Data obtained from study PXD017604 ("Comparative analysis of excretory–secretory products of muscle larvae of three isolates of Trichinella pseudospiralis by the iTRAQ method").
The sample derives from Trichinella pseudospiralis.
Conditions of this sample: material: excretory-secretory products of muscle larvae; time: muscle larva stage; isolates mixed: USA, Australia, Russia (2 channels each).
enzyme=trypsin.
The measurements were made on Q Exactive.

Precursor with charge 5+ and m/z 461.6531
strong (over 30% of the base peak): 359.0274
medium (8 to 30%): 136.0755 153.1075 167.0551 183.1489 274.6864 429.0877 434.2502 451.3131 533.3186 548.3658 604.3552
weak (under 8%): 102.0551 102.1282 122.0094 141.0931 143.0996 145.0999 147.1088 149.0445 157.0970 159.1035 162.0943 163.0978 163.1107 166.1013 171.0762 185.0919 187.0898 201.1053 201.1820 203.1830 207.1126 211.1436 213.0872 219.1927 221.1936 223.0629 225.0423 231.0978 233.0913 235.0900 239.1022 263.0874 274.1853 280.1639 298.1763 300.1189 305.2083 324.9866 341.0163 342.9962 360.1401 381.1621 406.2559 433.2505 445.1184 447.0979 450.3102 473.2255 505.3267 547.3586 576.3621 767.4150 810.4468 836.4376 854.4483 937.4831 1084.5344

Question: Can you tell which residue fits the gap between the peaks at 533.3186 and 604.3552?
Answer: Gap 71.0366: alanine (A), residue mass 71.0371.

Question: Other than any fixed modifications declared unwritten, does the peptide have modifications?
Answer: Yes. Modification list: an iTRAQ 8-plex tag on the N-terminus, methylthio (MMTS) blocking on C12 and an iTRAQ 8-plex tag on K15.

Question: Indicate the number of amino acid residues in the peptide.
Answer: Length: 15 residues.

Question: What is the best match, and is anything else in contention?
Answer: (itraq8)-EVAYSTEISPIC(mmts)LPK(itraq8)
Estimated confidence: high

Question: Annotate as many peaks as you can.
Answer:
102.06  Imm-E
136.08  Imm-Y
274.69  y2 2+
305.21  tag ion
360.14  internal PIC(mmts)
406.26  a1
434.25  b1
451.31  y1
505.33  a2
533.32  b2
548.37  y2
576.36  a3
604.36  b3
767.42  b4
810.45  y4
836.44  b5-H2O
854.45  b5
937.48  b6-H2O
1084.53  b7

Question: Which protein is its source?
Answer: Cytohesin-3 (Cyth3, A0A0V1FR09), residues 148 to 162.

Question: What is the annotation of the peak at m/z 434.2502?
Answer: At m/z 434.2502: b1, corresponding to the first residue (E), charge 1+.